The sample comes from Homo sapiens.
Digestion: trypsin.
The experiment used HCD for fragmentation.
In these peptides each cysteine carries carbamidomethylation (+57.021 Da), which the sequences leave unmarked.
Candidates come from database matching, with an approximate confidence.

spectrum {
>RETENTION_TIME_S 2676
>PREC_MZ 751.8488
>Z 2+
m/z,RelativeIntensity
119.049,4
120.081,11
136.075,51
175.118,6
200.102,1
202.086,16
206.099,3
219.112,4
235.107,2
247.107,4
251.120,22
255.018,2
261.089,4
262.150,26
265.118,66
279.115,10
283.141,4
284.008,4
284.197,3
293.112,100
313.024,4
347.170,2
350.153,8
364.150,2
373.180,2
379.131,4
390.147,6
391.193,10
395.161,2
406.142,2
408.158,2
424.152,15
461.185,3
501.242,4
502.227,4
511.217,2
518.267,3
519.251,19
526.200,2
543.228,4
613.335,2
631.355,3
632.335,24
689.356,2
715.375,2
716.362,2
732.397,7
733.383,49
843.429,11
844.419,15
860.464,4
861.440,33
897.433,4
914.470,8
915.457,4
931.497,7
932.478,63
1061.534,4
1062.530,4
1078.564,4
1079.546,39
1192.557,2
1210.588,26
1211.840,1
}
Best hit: YEMFAQTLQQ(deam)SR
Estimated probability: 0.98
Molecular formula: C65H99N17O22S; Error: -2.7 ppm; Explained intensity: 86%
Fragment assignments:
Imm-F: 120.081
Imm-Y: 136.075
y1: 175.118
internal AQ: 200.102
internal FA: 219.112
internal MF-CO: 251.120
internal EM: 261.089
y2: 262.150
a2: 265.118
internal MF: 279.115
b2: 293.112
internal FAQ: 347.170
internal MFA: 350.153
y3-H2O: 373.180
internal EMF-H2O: 390.147
y3: 391.193
b3-H2O: 406.142
internal EMF: 408.158
b3: 424.152
y4-H2O: 501.242
y4-NH3: 502.227
y4: 519.251
y5: 632.335
y6-H2O: 715.375
y6-NH3: 716.362
y6: 733.383
y7-H2O: 843.429
y7-NH3: 844.419
y7: 861.440
y8-H2O: 914.470
y8-NH3: 915.457
y8: 932.478
y9-H2O: 1061.534
y9-H2O M+1: 1062.530
y9: 1079.546
y10: 1210.588